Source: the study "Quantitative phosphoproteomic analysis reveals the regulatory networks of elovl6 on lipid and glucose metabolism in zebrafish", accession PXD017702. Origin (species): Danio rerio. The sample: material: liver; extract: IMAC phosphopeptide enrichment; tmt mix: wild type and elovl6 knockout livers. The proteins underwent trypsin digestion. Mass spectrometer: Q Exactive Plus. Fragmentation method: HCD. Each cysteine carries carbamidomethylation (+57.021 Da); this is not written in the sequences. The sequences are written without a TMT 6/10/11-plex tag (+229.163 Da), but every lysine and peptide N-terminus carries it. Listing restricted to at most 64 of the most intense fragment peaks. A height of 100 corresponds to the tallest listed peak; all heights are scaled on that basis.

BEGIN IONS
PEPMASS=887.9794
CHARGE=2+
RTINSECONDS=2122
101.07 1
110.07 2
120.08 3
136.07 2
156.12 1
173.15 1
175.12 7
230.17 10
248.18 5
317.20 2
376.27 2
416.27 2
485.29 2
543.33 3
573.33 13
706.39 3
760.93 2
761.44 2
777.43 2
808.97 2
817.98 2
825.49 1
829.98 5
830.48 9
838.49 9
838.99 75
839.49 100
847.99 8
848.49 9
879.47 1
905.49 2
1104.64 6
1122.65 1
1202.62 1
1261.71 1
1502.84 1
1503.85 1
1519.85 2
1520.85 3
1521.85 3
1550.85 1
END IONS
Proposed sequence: SVS[Phospho]FKDGVLER [secure, 99%]
Modified residues: phosphorylation on S3
Formula: C70[13C]8H130N17[15N]2O25P
Theoretical neutral mass: 1773.9432 Da
Error: +0.6 ppm
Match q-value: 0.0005
Species: Danio rerio
Precursor neutral mass: 1773.944 Da
Order not shown by the fragments: S3-D6, G7-E10
Identified fragments:
y1 175.12
y5 573.33
b1 317.20
b2 416.27
b6 1202.62
y9-98 1261.71
b3-98 485.29
b6-98 1104.64
b10-98 1502.84
precursor-98^2 838.99
immonium F 120.08
cleaved tag 230.17
precursor-98^2 isotope 839.49
b10-98 isotope 1503.85